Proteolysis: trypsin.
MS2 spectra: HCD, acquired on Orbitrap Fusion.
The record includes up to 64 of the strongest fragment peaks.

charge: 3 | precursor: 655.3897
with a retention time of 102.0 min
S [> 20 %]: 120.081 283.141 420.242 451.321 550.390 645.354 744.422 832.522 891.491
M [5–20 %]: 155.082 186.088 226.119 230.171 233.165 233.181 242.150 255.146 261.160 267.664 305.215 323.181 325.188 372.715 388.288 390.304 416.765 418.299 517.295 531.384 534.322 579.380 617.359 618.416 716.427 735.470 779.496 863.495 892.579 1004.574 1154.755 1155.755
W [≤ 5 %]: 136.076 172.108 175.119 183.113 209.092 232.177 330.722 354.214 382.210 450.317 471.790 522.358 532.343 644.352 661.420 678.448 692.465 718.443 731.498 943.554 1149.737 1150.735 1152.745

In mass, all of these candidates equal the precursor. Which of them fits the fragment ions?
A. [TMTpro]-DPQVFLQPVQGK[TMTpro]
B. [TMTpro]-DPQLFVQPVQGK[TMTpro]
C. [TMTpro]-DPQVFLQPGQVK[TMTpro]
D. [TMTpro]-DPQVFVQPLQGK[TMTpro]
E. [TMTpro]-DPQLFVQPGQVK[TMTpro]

The answer is C. Matched b and y ion counts: 10 for A, 8 for B, 12 for C, 6 for D and 10 for E.

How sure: very high, 99%
Peak labels: y1 at 451.32 | y2 at 550.39 | y3 at 678.45 | y4 at 735.47 | y5 at 832.52 | y5(2+) at 416.77 | b1 at 420.24 | b2 at 517.30 | b3 at 645.35 | b4 at 744.42 | b5 at 891.49 | b6 at 1004.57 | y3-NH3 at 661.42 | y4-NH3 at 718.44 | y6-NH3 at 943.55 | a3 at 617.36 | a4 at 716.43 | a5 at 863.50 | int. PG at 155.08 | int. GQ at 186.09 | int. PQ at 226.12 | int. FL-CO at 233.17 | int. LQ at 242.15 | int. FL at 261.16 | int. QPG at 283.14 | int. PQV at 325.19 | int. PGQV at 382.21 | imm F at 120.08 | whole tag at 305.22